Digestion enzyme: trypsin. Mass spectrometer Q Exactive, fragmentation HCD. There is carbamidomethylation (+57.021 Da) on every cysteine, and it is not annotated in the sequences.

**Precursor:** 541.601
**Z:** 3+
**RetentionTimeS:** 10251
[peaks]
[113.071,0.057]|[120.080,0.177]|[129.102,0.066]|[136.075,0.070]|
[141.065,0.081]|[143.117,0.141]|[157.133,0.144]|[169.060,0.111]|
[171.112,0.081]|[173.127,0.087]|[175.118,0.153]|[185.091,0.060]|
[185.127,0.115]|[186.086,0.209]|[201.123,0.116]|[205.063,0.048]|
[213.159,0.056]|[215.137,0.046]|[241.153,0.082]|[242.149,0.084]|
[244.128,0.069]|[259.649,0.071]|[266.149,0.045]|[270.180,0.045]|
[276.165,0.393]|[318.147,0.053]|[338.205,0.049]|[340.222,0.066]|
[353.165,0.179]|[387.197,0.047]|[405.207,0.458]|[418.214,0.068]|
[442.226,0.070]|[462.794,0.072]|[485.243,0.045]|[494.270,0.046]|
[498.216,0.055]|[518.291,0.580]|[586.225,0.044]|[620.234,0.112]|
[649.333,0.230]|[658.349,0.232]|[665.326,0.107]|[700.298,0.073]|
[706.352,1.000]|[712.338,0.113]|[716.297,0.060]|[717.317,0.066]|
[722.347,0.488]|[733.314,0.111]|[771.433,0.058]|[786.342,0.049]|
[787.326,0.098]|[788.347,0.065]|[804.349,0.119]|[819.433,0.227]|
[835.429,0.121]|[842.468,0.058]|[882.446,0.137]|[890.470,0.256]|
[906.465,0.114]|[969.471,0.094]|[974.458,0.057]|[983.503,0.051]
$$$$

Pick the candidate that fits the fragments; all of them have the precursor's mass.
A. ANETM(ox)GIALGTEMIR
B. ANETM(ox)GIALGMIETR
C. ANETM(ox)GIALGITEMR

B, i.e. ANETM(ox)GIALGMIETR. How many b and y ions does each candidate match? 10 for A, 14 for B and 10 for C.

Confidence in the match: 99%
Identified fragments: 143.12 -> internal GI-CO, 157.13 -> internal IA-CO, 169.06 -> b(2)-NH3, 171.11 -> internal GI, 175.12 -> y(1), 185.13 -> internal IA, 186.09 -> b(2), 205.06 -> internal M(ox)G, 242.15 -> internal GIA, 259.65 -> y(4)^2+, 276.17 -> y(2), 318.15 -> internal M(ox)GI, 387.20 -> y(3)-H2O, 405.21 -> y(3), 518.29 -> y(4), 620.23 -> b(6), 649.33 -> y(5), 706.35 -> y(6), 716.30 -> b(7)-NH3, 733.31 -> b(7), 786.34 -> b(8)-H2O, 787.33 -> b(8)-NH3, 804.35 -> b(8), 819.43 -> y(7), 890.47 -> y(8), 974.46 -> b(10)